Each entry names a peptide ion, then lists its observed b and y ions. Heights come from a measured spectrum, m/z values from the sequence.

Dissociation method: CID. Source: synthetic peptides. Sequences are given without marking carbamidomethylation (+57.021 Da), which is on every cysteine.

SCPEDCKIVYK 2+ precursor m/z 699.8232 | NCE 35
248.070	5	b2
310.176	4	y2
345.123	1	b3
405.731	1	y6(2+)
409.245	3	y3
439.163	1	b7(2+)
463.244	1	y7(2+)
474.165	1	b4
495.705	1	b8(2+)
522.329	2	y4
527.766	1	y8(2+)
545.239	1	b9(2+)
576.292	100	y9(2+)
589.192	2	b5
626.770	1	b10(2+)
650.424	1	y5
656.307	5	y10(2+)
749.223	1	b6
810.454	8	y6
877.318	1	b7
925.481	6	y7
990.402	3	b8
1054.524	2	y8
1089.470	8	b9
1151.577	44	y9
1252.534	4	b10

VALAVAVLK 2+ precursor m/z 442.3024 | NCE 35
147.113	2	y1
171.113	31	b2
260.197	7	y2
265.189	1	y5(2+)
284.197	17	b3
355.234	18	b4
357.250	33	y7(2+)
359.265	8	y3
392.768	1	y8(2+)
430.302	18	y4
454.302	8	b5
525.340	7	b6
529.371	31	y5
600.408	40	y6
624.408	7	b7
713.492	100	y7
737.492	4	b8
784.529	10	y8

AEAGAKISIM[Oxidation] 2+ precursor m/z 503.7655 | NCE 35
166.053	33	y1
201.087	54	b2
264.642	1	b6(2+)
272.124	16	b3
279.137	24	y2
304.178	1	y5(2+)
321.184	1	b7(2+)
329.146	4	b4
366.169	6	y3
368.207	1	y7(2+)
400.183	14	b5
403.726	31	y8(2+)
421.243	2	b9(2+)
468.247	7	y9(2+)
479.253	10	y4
528.278	7	b6
607.348	29	y5
641.362	17	b7
678.385	13	y6
728.394	26	b8
735.407	42	y7
806.444	100	y8
841.478	63	b9
935.487	1	y9